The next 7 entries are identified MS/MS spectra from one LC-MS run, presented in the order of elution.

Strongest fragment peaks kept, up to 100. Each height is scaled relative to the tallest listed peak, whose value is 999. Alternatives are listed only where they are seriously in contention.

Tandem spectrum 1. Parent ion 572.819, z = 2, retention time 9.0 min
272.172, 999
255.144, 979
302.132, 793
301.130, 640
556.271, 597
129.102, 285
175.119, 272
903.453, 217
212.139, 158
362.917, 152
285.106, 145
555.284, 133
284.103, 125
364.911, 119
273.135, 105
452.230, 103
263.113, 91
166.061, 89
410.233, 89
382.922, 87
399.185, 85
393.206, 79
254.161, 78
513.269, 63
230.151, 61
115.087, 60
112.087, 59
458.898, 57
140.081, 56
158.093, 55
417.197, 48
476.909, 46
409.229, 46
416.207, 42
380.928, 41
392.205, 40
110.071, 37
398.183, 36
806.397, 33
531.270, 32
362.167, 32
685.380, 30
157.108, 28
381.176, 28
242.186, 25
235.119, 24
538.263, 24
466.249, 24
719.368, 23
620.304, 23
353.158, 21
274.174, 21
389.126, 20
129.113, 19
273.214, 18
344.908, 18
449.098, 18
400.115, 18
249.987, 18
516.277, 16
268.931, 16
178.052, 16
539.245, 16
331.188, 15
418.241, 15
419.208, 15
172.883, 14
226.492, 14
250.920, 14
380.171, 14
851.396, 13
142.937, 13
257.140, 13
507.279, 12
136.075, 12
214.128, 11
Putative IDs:
- IKPSVSDKDR (90%)
Chemical formula: C48H85N15O17; Neutral mass: 1143.623 Da
Peak annotations: immonium R-NH3 at 112.087, immonium R at 129.113, y1-H2O at 157.108, y1-NH3 at 158.093, y1 at 175.119, b2 at 242.186, y3 at 418.241, y8^2+ at 452.230, y9^2+ at 516.277, y5 at 620.304, y6 at 719.368, y7 at 806.397, y8 at 903.453

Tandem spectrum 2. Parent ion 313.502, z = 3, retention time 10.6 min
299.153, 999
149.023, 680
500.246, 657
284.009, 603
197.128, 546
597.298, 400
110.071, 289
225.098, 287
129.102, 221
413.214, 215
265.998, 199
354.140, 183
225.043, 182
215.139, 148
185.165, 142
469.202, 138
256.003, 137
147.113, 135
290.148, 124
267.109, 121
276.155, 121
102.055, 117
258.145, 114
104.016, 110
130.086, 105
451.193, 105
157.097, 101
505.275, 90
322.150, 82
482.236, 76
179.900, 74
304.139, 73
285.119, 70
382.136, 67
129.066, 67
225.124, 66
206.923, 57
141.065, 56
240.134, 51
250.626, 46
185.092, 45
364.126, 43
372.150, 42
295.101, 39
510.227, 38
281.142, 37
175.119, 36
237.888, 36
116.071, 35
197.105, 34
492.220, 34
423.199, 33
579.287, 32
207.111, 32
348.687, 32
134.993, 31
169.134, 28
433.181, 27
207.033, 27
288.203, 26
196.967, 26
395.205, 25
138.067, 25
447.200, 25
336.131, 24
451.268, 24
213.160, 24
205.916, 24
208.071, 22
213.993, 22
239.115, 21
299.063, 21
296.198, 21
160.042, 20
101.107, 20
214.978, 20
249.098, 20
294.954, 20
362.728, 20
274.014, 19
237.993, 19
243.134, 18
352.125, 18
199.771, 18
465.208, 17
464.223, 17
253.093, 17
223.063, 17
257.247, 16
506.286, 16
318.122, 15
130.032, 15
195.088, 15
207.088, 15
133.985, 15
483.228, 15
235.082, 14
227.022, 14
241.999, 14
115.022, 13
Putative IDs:
- ELVPSHEK (99%)
Chemical formula: C41H67N11O14; Neutral mass: 937.484 Da
Peak annotations: immonium K at 101.107, a1 at 102.055, immonium H at 110.071, y1-H2O at 129.102, y1-NH3 at 130.086, y1 at 147.113, y5^3+ at 199.771, y3^2+ at 207.111, a2 at 215.139, b2-H2O at 225.124, b2 at 243.134, y4^2+ at 250.626, y2-H2O at 258.145, y2 at 276.155, y5-H2O^2+ at 290.148, y5^2+ at 299.153, int. PSH-H2O at 304.139, int. PSH at 322.150, int. SHE-H2O at 336.131, y6^2+ at 348.687, int. SHE at 354.140, y3-H2O at 395.205, y3 at 413.214, int. PSHE at 451.193, y4-H2O at 482.236, y4 at 500.246, y5-H2O at 579.287, y5 at 597.298

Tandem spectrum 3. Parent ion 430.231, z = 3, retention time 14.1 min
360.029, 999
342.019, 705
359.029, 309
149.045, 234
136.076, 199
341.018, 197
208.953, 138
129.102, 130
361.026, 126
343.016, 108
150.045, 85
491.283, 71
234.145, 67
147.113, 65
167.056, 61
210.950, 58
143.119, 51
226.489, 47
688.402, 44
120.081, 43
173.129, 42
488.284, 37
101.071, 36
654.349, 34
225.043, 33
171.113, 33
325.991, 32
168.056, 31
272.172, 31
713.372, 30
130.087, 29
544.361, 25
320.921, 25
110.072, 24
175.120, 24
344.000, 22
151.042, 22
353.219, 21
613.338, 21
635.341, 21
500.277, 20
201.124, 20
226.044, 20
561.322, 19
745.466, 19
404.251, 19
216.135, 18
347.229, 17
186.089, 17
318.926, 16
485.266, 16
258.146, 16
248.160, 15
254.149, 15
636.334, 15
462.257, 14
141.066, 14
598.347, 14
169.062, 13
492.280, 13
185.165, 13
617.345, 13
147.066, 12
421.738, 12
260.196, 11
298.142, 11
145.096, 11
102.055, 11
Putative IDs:
- YKETLYSGISK (90%)
Chemical formula: C59H93N13O19; Neutral mass: 1287.671 Da
Peak annotations: immonium E at 102.055, y1-H2O at 129.102, y1-NH3 at 130.087, immonium Y at 136.076, y1 at 147.113, y2-H2O at 216.135, y2 at 234.145, y3 at 347.229, y4 at 404.251, y5 at 491.283, b5 at 635.341, y6-H2O at 636.334, y6 at 654.349

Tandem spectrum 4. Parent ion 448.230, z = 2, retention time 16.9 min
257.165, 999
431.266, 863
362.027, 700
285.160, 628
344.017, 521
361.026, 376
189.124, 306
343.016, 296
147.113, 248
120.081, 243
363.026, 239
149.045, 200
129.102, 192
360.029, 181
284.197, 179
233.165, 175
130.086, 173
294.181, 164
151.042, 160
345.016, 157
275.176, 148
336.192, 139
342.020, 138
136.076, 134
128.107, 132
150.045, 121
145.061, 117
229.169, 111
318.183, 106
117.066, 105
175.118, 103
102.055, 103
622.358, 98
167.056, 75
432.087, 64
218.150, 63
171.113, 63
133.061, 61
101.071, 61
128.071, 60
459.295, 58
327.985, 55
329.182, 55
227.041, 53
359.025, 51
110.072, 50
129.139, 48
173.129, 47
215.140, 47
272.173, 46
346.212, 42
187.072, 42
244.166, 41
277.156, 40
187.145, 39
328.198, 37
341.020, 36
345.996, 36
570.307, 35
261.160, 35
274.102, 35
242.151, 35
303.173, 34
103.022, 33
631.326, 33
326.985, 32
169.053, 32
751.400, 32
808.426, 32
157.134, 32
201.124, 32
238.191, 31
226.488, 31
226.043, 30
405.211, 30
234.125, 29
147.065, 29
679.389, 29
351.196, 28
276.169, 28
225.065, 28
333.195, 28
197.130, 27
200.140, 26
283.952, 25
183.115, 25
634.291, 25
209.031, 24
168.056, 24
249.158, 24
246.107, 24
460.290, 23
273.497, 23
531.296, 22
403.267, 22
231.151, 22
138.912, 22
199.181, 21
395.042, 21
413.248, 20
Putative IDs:
- SGEYLQAK (90%)
Chemical formula: C39H62N10O14; Neutral mass: 894.445 Da
Peak annotations: immonium Q at 101.071, immonium E at 102.055, a2 at 117.066, y1-H2O at 129.102, y1-NH3 at 130.086, immonium Y at 136.076, b2 at 145.061, y1 at 147.113, y2-H2O at 200.140, y2-NH3 at 201.124, y2 at 218.150, a3 at 246.107, b3 at 274.102, y5-NH3^2+ at 303.173, y3-H2O at 328.198, y3-NH3 at 329.182, y3 at 346.212, y4 at 459.295, y5 at 622.358, y6 at 751.400, y7 at 808.426

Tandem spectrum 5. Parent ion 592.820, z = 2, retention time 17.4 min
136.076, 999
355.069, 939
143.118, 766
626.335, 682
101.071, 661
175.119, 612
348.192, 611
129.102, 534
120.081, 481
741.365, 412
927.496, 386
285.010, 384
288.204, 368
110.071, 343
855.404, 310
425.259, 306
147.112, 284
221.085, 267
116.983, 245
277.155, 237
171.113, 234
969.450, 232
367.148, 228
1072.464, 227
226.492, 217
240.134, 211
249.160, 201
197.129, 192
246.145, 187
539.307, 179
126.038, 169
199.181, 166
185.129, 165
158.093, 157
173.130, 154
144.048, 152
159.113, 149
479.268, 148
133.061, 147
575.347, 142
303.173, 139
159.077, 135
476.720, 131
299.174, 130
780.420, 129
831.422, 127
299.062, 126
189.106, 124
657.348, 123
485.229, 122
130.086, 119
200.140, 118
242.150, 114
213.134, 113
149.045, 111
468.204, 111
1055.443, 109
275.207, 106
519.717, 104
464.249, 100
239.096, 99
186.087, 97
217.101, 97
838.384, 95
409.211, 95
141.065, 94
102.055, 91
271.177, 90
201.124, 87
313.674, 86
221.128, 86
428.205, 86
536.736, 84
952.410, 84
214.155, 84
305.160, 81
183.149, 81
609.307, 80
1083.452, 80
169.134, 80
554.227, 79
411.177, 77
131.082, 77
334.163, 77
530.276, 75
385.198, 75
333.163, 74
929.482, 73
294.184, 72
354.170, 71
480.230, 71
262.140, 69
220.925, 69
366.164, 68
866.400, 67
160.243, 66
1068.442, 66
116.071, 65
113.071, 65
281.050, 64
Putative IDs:
- KETSLFQGFK (90%)
Chemical formula: C55H85N13O16; Neutral mass: 1183.625 Da
Peak annotations: immonium Q at 101.071, immonium E at 102.055, immonium F at 120.081, y1-H2O at 129.102, y1-NH3 at 130.086, y1 at 147.112, b2-H2O at 240.134, y2-NH3 at 277.155, y2 at 294.184, y5-NH3^2+ at 305.160, y5^2+ at 313.674, b7-NH3^2+ at 409.211, y8^2+ at 464.249, y4 at 479.268, y5-NH3 at 609.307, y5 at 626.335, y8 at 927.496

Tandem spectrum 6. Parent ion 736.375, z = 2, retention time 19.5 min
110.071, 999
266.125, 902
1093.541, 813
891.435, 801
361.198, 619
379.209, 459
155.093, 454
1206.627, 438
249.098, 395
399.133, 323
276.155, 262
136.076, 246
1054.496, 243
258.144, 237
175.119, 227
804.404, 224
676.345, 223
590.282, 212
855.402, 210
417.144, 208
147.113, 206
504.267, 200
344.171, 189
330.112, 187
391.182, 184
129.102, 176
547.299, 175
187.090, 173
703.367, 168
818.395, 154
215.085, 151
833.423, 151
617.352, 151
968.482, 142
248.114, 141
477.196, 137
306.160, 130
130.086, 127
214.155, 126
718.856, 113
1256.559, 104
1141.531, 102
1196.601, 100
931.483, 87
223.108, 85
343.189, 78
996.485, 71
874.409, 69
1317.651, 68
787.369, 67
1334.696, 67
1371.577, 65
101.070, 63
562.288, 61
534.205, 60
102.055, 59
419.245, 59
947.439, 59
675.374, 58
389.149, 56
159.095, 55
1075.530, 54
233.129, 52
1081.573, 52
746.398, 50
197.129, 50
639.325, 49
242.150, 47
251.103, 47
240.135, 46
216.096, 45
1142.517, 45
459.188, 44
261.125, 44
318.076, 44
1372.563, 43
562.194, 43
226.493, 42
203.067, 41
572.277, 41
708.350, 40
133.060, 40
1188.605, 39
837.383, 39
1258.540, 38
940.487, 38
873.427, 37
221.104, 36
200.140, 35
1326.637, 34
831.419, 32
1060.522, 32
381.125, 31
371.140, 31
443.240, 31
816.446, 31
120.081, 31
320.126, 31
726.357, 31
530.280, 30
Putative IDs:
- HQLPYSEILDEK (99%)
Chemical formula: C66H102N16O22; Neutral mass: 1470.735 Da
Peak annotations: immonium Q at 101.070, immonium E at 102.055, immonium H at 110.071, y1-H2O at 129.102, y1-NH3 at 130.086, immonium Y at 136.076, y1 at 147.113, int. QL-CO at 214.155, int. YS-CO at 223.108, int. PY-CO at 233.129, int. QL at 242.150, b2-H2O at 248.114, b2-NH3 at 249.098, int. YS at 251.103, y2-H2O at 258.144, int. PY at 261.125, b2 at 266.125, y2 at 276.155, b3-H2O at 361.198, b3 at 379.209, y3 at 391.182, int. PYSE at 477.196, y4 at 504.267, b10-NH3^2+ at 590.282, y5 at 617.352, b5 at 639.325, int. PYSEIL at 703.367, b6-H2O at 708.350, b6 at 726.357, y6 at 746.398, y7 at 833.423, b7-H2O at 837.383, b7 at 855.402, a8 at 940.487, b8 at 968.482, y8 at 996.485, y9-H2O at 1075.530, b9 at 1081.573, y9 at 1093.541, y10-H2O at 1188.605, b10 at 1196.601, y10 at 1206.627, y11-NH3 at 1317.651, y11 at 1334.696

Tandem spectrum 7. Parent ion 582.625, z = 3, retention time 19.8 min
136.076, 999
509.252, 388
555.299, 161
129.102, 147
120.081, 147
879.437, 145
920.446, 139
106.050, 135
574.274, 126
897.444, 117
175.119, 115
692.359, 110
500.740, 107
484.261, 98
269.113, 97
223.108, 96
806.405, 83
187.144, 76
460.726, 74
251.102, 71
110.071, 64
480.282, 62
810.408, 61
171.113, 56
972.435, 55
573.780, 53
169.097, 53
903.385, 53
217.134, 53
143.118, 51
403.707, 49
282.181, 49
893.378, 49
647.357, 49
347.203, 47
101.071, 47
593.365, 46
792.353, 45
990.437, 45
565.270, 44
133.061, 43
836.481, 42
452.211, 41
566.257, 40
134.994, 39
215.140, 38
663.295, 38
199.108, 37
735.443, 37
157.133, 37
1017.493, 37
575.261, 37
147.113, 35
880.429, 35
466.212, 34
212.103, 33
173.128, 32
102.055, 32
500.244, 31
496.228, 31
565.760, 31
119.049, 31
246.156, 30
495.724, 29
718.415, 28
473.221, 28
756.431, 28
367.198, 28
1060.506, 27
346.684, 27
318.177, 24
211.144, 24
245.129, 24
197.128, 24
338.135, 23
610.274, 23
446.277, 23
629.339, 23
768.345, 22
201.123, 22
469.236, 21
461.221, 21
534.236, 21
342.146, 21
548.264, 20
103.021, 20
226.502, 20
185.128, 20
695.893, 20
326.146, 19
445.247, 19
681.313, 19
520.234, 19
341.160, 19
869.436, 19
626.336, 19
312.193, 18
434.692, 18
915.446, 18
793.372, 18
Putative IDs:
- IPTPAIYPTEDTEGNK (99%)
Chemical formula: C77H120N18O28; Neutral mass: 1744.853 Da
Peak annotations: immonium E at 102.055, y1-H2O at 129.102, immonium Y at 136.076, y1 at 147.113, b2 at 211.144, int. PAI at 282.181, b3 at 312.193, y3 at 318.177, int. PTPA at 367.198, int. PAIY at 445.247, b5 at 480.282, y9^2+ at 495.724, y9^2+ iso1 at 496.228, y5 at 548.264, b6 at 593.365, y6 at 663.295, b7 at 756.431, y8 at 893.378, y9-H2O at 972.435, y9 at 990.437

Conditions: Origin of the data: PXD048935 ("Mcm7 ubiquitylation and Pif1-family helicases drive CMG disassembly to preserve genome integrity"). The sample was taken from Saccharomyces cerevisiae. The study asks which proteins partner with the F-box protein Dia2 of the SCF-Dia2 ubiquitin ligase in budding yeast, and which partners depend on the Dia2 TPR domain. Protein A-tagged Dia2 or Dia2∆TPR was immunoprecipitated from S-phase cell extracts. Controls were TAP tag alone and TAP-tagged Sld5 of the CMG helicase. Conditions of this sample: strain: W303 background; material: cell extract immunoprecipitate; time: mid S-phase; extract: IgG immunoprecipitation, gel lane cut into 40 slices. Digestion of the proteins employed trypsin. These spectra were measured on Orbitrap Exploris 480.